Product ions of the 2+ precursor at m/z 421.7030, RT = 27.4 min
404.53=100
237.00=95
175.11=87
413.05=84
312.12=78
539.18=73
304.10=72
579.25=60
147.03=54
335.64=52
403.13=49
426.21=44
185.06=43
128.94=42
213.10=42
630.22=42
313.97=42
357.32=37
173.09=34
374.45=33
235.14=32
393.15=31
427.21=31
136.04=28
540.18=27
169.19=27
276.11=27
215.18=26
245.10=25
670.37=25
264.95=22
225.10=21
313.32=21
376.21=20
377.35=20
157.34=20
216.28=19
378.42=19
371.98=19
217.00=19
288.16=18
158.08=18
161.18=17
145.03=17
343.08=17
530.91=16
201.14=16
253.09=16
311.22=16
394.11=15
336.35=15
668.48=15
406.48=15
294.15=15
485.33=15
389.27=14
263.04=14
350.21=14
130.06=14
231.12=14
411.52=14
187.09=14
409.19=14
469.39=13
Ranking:
* GDMINHR (0.99)
Formula: C33H55N13O11S; Precursor mass error: +5.9 ppm; Intensity explained: 35%; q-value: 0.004; From protein: Exoribonuclease 2 (rnb, Q8X7D6); Protein positions: 503-509; Species: Escherichia coli; Order not fixed by the main ion series: none
Annotation: 145.03 a(2), 158.08 y(1)-NH3, 173.09 b(2), 175.11 y(1), 276.11 a(3), 294.15 y(2)-H2O, 304.10 b(3), 312.12 y(2), 335.64 y(5)²⁺, 393.15 y(6)²⁺, 409.19 y(3)-NH3, 413.05 p-H2O²⁺, 426.21 y(3), 539.18 y(4), 540.18 y(4)+i, 670.37 y(5)

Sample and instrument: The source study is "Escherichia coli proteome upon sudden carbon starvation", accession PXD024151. Origin (species): Escherichia coli. Recorded for this sample: material: cells. The peptides result from digestion with trypsin. These are CID spectra acquired on LTQ Orbitrap Elite. MS2 resolution: low (0.5 m/z tolerance).